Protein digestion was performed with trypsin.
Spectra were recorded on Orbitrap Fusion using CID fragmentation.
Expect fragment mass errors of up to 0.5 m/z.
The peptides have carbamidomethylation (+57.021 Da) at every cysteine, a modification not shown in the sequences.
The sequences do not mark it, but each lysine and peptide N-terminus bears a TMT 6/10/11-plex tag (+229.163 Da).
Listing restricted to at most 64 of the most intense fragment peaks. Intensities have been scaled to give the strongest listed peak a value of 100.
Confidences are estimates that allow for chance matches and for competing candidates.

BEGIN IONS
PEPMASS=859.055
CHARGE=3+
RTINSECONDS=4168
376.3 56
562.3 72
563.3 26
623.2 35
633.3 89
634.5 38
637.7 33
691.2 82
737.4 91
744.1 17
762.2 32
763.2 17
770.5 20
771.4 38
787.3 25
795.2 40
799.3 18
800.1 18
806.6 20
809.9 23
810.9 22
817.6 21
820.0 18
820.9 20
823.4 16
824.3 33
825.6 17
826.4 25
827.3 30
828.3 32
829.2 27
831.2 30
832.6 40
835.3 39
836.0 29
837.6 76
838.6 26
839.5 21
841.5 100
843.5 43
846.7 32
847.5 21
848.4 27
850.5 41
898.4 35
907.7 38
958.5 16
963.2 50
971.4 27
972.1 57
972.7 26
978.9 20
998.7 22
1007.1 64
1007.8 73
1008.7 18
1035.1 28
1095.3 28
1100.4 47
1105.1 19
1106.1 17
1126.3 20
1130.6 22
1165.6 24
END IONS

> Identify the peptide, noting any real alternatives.
MHTSTGGGFCDCGDTEAWK (prob. 99%)

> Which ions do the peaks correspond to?
y1 at 376.3, y2 at 562.3, y2 M+1 at 563.3, y3 at 633.3, y3 M+1 at 634.5, b11^2 at 691.2, y4 at 762.2, y4 M+1 at 763.2, b5 at 787.3, b13^2 at 799.3, b6-18 at 826.4, b15^2 at 907.7, b8 at 958.5, b16^2 at 972.1, b17^2 at 1007.8, b18^2 at 1100.4

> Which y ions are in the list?
y1, y2, y3 and y4.

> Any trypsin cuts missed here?
Count: 0.